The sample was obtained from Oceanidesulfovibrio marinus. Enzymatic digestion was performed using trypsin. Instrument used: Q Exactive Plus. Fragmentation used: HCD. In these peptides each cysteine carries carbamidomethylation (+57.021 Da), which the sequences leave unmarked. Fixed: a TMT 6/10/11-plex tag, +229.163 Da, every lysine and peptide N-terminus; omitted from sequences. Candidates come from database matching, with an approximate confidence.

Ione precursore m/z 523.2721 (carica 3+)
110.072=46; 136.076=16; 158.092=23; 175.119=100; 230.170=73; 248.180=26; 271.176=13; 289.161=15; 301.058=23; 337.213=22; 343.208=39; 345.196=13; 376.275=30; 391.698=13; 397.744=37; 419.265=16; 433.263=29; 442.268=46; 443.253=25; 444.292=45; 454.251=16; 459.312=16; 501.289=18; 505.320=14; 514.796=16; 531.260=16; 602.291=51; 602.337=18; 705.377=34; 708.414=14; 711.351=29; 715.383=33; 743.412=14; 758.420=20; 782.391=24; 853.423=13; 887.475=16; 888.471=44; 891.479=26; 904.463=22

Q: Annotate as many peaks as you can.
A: 110.072 is immonium H, 158.092 is y1-17, 175.119 is y1, 230.170 is tag ion, 345.196 is b1, 391.698 is y8^2, 454.251 is y4, 531.260 is b3, 602.291 is b4, 711.351 is y7, 715.383 is b5, 782.391 is y8, 853.423 is y9

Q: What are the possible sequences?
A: N(deam)ADALAAGAEHAAR
Estimated probability: 99%

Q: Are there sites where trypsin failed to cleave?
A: Missed cleavages: none.

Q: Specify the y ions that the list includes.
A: y1, y4, y7, y8 and y9.